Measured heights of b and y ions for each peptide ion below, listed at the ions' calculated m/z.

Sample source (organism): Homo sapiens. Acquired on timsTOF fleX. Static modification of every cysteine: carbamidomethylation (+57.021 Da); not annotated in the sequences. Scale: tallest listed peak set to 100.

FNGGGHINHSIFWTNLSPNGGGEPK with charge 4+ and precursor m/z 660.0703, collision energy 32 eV
add_peak(734.349, 100) "b13++"
add_peak(752.365, 96) "y14++"
add_peak(784.873, 68) "b14++"
add_peak(842.400, 54) "y9"
add_peak(898.437, 70) "b16++"
add_peak(934.428, 68) "b9"
add_peak(941.953, 72) "b17++"
add_peak(955.484, 30) "y10"
add_peak(1021.460, 38) "b10"
add_peak(1069.527, 41) "y11"
add_peak(1134.544, 41) "b11"

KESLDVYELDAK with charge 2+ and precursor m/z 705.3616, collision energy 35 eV
add_peak(835.420, 13) "b7"
add_peak(837.435, 38) "y7"
add_peak(952.462, 27) "y8"
add_peak(964.462, 89) "b8"
add_peak(1065.546, 44) "y9"
add_peak(1077.546, 41) "b9"
add_peak(1152.578, 45) "y10"
add_peak(1192.573, 100) "b10"
add_peak(1263.610, 13) "b11"

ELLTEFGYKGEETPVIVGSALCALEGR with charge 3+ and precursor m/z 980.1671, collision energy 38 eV
add_peak(705.335, 8) "y6"
add_peak(749.359, 40) "b13++"
add_peak(790.398, 20) "b7"
add_peak(889.456, 33) "y8"
add_peak(903.962, 40) "b16++"
add_peak(953.461, 22) "b8"
add_peak(953.496, 42) "b17++"
add_peak(976.488, 60) "y9"
add_peak(982.007, 56) "b18++"
add_peak(993.520, 42) "y19++"
add_peak(1025.523, 53) "b19++"
add_peak(1033.510, 100) "y10"
add_peak(1061.041, 52) "b20++"
add_peak(1081.556, 8) "b9"
add_peak(1103.562, 19) "y21++"
add_peak(1117.583, 50) "b21++"
add_peak(1132.578, 9) "y11"
add_peak(1138.578, 22) "b10"
add_peak(1197.599, 50) "b22++"

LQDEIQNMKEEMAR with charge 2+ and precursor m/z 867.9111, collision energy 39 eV
add_peak(635.282, 73) "y5"
add_peak(841.405, 14) "b7"
add_peak(894.417, 50) "y7"
add_peak(972.445, 34) "b8"
add_peak(1008.460, 100) "y8"
add_peak(1100.541, 57) "b9"
add_peak(1136.519, 28) "y9"
add_peak(1249.603, 86) "y10"

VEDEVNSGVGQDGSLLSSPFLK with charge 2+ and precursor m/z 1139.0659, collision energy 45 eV
add_peak(686.299, 74) "b6"
add_peak(773.331, 87) "b7"
add_peak(830.353, 56) "b8"
add_peak(929.421, 100) "b9"
add_peak(1048.604, 35) "y10"
add_peak(1163.631, 65) "y11"
add_peak(1229.528, 35) "b12"

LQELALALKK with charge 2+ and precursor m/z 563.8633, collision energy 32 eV
add_peak(371.193, 55) "b3"
add_peak(643.450, 11) "y6"
add_peak(885.577, 100) "y8"
add_peak(980.614, 35) "b9"
add_peak(1013.635, 49) "y9"

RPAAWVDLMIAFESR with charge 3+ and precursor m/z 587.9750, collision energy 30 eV
add_peak(719.363, 100) "y12++"
add_peak(722.383, 30) "y6"
add_peak(853.424, 7) "y7"
add_peak(909.494, 23) "b8"
add_peak(966.508, 7) "y8"
add_peak(1040.535, 23) "b9"
add_peak(1081.535, 6) "y9"

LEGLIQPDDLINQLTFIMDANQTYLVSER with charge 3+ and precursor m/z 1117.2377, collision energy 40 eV
add_peak(894.435, 61) "y15++"
add_peak(981.489, 32) "b9"
add_peak(995.516, 73) "y8"
add_peak(1015.007, 100) "y17++"
add_peak(1072.028, 67) "y18++"
add_peak(1094.573, 39) "b10"
add_peak(1109.559, 14) "y9"
add_peak(1562.842, 89) "b14"